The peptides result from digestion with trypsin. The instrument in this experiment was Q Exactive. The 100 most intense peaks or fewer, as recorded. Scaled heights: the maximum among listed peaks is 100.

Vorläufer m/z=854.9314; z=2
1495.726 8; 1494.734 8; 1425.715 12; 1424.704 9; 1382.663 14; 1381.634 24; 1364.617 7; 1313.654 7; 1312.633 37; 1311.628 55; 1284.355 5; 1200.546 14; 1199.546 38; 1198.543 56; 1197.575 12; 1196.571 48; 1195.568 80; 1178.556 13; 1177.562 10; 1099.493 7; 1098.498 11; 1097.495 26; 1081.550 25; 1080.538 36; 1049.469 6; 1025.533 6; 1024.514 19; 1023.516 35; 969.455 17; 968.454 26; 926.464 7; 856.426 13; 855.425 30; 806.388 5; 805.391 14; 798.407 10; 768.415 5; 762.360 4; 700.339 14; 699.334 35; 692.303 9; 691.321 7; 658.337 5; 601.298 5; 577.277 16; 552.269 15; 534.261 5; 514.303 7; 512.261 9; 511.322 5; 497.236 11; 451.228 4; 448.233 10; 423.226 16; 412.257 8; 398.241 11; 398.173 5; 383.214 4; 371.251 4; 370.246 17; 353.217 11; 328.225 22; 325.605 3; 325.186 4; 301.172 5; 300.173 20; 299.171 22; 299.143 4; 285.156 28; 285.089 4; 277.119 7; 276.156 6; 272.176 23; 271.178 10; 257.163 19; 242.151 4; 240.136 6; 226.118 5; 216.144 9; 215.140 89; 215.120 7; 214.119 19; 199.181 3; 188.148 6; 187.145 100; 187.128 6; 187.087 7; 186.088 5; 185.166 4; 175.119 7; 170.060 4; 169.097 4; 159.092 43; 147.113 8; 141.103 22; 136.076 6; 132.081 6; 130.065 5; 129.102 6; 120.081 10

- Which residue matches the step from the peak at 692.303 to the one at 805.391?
  They sit 113.088 apart, and that matches leucine or isoleucine (L/I) (residue mass 113.084).

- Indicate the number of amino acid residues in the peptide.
  Number of residues: 15.

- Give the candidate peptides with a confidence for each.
    VGGAILTEYLDELC[+57.0215]R (99%)

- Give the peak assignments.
  129.10 (a2) | 136.08 (imm. Y) | 175.12 (y1) | 186.09 (internal-GGA) | 214.12 (b3) | 215.12 (b3 13C) | 242.15 (internal-GAI) | 257.16 (a4) | 285.16 (b4) | 299.17 (internal-GGAI) | 328.23 (internal-ILT) | 370.25 (a5) | 371.25 (a5 13C) | 398.24 (b5) | 448.23 (y3) | 511.32 (b6) | 577.28 (y4) | 692.30 (y5) | 805.39 (y6) | 806.39 (y6 13C) | 968.45 (y7) | 969.46 (y7 13C) | 1097.50 (y8) | 1098.50 (y8 13C) | 1099.49 (y8 13C2) | 1198.54 (y9) | 1199.55 (y9 13C) | 1200.55 (y9 13C2) | 1311.63 (y10) | 1312.63 (y10 13C) | 1424.70 (y11) | 1425.72 (y11 13C)

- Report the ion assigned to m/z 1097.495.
  m/z 1097.495 = y8; the last 8 residues (EYLDELCR), charge 1+.